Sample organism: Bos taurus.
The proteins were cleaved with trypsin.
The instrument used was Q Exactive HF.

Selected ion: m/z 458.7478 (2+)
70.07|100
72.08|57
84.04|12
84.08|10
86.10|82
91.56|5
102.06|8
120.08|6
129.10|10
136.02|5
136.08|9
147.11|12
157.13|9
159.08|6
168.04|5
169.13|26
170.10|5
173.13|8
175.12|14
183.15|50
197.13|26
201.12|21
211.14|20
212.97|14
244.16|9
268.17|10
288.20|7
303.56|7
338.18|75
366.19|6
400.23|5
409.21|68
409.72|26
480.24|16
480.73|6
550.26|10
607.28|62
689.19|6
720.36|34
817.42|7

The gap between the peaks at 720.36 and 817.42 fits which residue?
A residue mass of 97.05, that of proline (P), matches the observed gap of 97.06.

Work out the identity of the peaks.
70.07 P immonium, 72.08 V immonium, 86.10 L/I immonium, 136.08 Y immonium, 169.13 a2, 175.12 y1, 183.15 int. PL-CO, 197.13 b2, 211.14 int. PL, 268.17 int. PLG, 338.18 y2, 409.21 y7++, 480.24 int. PLGPD, 550.26 y4, 607.28 y5, 720.36 y6, 817.42 y7

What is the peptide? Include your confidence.
VPLGPDYR
Estimated confidence: 0.99

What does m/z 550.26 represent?
The ion y4 gives the peak at m/z 550.26; it corresponds to the last 4 residues (PDYR), charge 1+.